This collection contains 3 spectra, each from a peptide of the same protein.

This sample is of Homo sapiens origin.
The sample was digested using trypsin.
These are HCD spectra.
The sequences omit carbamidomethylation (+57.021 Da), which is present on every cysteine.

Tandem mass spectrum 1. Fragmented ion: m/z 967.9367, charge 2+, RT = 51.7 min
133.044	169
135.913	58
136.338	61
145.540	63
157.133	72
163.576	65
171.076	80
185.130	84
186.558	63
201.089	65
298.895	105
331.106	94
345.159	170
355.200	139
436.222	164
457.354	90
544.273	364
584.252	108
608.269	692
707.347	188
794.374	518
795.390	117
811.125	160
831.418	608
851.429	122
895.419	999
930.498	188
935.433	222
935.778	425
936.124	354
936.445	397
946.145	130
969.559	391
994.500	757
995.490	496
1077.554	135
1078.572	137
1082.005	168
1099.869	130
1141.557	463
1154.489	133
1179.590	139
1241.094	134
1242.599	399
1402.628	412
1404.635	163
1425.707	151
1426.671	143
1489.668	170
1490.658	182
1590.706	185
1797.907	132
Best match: LACTSCTFVTSVGDAM[+15.9949]AK
Probability: 0.99
Peak labels:
133.044: Imm-C(cam)
157.133: a2
185.130: b2
345.159: b3
436.222: y4
544.273: y6-CH4SO
608.269: y6
707.347: y7
794.374: y8
831.418: y9-CH4SO
895.419: y9
994.500: y10
1077.554: y11-CH4SO
1141.557: y11
1242.599: y12
1402.628: y13
1489.668: y14
1590.706: y15

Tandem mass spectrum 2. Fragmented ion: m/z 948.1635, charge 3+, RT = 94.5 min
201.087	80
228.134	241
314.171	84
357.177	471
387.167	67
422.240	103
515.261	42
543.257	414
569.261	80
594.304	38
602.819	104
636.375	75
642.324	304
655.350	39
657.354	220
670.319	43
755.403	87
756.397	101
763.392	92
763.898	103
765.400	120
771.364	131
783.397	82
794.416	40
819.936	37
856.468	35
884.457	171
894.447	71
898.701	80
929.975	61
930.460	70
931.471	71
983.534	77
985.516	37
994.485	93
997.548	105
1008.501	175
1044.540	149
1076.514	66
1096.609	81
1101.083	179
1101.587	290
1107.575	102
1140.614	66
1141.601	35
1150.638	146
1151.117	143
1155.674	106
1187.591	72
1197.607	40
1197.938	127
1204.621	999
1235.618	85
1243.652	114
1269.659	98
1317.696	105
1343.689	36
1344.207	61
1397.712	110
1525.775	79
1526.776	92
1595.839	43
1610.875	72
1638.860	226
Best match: [+43.0058]-LAEWVLTQREQQLPVNEETLFQK
Probability: 0.99
Peak labels:
201.087: int(AE)
228.134: b2
357.177: b3
387.167: int(AEW)
422.240: y3
515.261: a4
543.257: b4
569.261: int(PVNEE)
594.304: y10-NH3++
602.819: y10++
636.375: y5
642.324: b5
755.403: b6
763.392: b12++
763.898: b12++ isotope
819.936: b13++
856.468: b7
894.447: y7
929.975: y15++
985.516: y16-NH3++
1008.501: y8
1044.540: y17++
1101.083: y18++
1101.587: y18++ isotope
1107.575: y9
1140.614: b9
1141.601: y19-H2O++
1187.591: y10-NH3
1204.621: y10
1243.652: y20++
1269.659: b10
1317.696: y11
1343.689: y22++
1397.712: b11
1525.775: b12
1526.776: b12 isotope
1610.875: a13
1638.860: b13

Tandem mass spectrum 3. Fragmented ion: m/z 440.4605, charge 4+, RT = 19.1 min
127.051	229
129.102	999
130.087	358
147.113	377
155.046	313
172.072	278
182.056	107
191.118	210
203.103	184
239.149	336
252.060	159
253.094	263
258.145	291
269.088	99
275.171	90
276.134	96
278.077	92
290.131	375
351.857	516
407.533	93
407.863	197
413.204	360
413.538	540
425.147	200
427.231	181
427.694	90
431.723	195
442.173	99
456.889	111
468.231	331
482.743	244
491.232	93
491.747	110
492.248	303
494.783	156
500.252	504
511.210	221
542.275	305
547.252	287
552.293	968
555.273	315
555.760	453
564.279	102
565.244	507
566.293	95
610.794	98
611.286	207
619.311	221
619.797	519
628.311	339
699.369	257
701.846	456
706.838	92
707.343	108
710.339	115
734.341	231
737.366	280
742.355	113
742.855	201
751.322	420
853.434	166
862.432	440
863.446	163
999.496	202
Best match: NGNAFQQHYMRHQK
Probability: 0.99
Peak labels:
129.102: y1-H2O
130.087: y1-NH3
147.113: y1
155.046: b2-NH3
172.072: b2
258.145: y2-NH3
269.088: b3-NH3
275.171: y2
431.723: y6++
468.231: y10+++
491.747: y7-NH3++
500.252: y7++
555.760: y8-NH3++
564.279: y8++
619.797: y9-NH3++
628.311: y9++
699.369: y5
701.846: y10++
737.366: y11++
862.432: y6
999.496: y7

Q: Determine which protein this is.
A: Pogo transposable element with ZNF domain (POGZ, Q7Z3K3).

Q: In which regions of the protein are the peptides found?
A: NGNAFQQHYMRHQK (630-643), LACTSCTFVTSVGDAMAK (815-832), LAEWVLTQREQQLPVNEETLFQK (1031-1053).

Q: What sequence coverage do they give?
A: Sequence coverage is 4% (55 of 1410 residues).